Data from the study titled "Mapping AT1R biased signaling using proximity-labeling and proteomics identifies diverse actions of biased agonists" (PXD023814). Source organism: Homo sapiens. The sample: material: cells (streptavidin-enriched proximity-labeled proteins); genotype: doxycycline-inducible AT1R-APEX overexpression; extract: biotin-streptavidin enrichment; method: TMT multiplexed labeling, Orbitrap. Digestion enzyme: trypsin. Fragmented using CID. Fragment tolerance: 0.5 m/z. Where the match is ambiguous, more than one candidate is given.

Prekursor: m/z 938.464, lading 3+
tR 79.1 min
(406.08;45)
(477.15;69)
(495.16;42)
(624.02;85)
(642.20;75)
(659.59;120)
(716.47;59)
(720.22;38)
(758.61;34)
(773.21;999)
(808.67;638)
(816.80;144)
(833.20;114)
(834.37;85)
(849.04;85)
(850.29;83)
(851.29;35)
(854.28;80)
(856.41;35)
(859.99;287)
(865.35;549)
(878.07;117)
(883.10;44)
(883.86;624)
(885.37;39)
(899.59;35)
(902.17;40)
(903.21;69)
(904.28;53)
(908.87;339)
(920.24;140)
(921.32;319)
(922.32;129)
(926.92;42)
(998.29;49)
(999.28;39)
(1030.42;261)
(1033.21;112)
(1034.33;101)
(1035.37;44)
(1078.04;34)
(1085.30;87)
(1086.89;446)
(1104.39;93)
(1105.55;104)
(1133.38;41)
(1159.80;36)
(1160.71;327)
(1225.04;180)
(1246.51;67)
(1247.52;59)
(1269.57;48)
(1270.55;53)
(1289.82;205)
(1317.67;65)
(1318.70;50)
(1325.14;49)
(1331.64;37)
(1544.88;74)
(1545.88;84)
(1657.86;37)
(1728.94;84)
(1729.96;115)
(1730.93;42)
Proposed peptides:
#1 (+229.16)-LDNYDAPDIANIAISNELFEEAF | 0.90
Modified residues: a TMT 6/10/11-plex tag on the N-terminus
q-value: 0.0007
Residues whose order the peaks leave open: L1-D5, P7-D8, N16-E17, E21-F23
Annotated peaks:
477.15: y4-H2O
495.16: y4
642.20: y5
659.59: b10^2
716.47: b11^2
773.21: b12^2
808.67: b13^2
850.29: b5
851.29: b5 M+1
865.35: b14^2
899.59: b15-H2O^2
908.87: b15^2
921.32: b6
922.32: b6 M+1
998.29: y8
999.28: y8 M+1
1030.42: b17^2
1085.30: y9
1086.89: b18^2
1105.55: a8
1133.38: b8
1225.04: b20^2
1246.51: b9
1247.52: b9 M+1
1269.57: y11
1317.67: b10
1318.70: b10 M+1
1544.88: b12
1545.88: b12 M+1
1728.94: b14